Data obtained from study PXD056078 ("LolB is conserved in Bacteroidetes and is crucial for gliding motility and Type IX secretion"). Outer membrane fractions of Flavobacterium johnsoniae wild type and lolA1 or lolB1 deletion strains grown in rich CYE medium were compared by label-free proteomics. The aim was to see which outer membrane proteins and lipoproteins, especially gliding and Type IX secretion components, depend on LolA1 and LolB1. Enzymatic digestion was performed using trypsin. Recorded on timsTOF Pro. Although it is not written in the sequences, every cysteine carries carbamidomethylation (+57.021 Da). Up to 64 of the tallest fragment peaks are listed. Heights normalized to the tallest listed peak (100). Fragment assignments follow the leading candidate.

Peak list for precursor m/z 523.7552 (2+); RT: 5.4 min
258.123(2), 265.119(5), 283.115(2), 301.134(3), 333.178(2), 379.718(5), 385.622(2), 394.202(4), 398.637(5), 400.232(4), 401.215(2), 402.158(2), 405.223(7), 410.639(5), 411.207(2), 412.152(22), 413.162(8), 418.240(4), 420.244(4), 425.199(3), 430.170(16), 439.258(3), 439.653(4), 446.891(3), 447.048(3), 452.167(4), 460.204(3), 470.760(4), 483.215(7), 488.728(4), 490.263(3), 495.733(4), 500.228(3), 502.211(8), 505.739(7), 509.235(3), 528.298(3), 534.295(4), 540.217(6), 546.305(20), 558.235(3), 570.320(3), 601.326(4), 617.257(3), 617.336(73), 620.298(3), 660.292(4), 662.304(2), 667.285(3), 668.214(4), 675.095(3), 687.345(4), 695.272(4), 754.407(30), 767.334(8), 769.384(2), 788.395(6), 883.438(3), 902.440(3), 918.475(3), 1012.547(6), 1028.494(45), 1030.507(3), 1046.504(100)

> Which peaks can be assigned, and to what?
[(418.240, "y4"), (546.305, "y6 +GA"), (617.336, "y7 +A"), (754.407, "y8 +H"), (430.170, "b3 +EYH"), (558.235, "b5 +AG"), (400.232, "y4-H2O"), (401.215, "y4-NH3"), (528.298, "y6-H2O"), (540.217, "b5-H2O"), (265.119, "a2"), (1046.504, "precursor")]

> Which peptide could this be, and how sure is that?
EYHAGATAAR [high]

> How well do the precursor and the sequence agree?
The theoretical value, m/z 523.7543, yields a relative error of +1.7 ppm.

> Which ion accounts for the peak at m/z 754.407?
m/z 754.407 is assigned as y8, that is, the last 8 residues (HAGATAAR), charge 1+.

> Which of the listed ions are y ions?
y4, y6, y7 and y8.

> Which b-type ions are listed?
b3 and b5.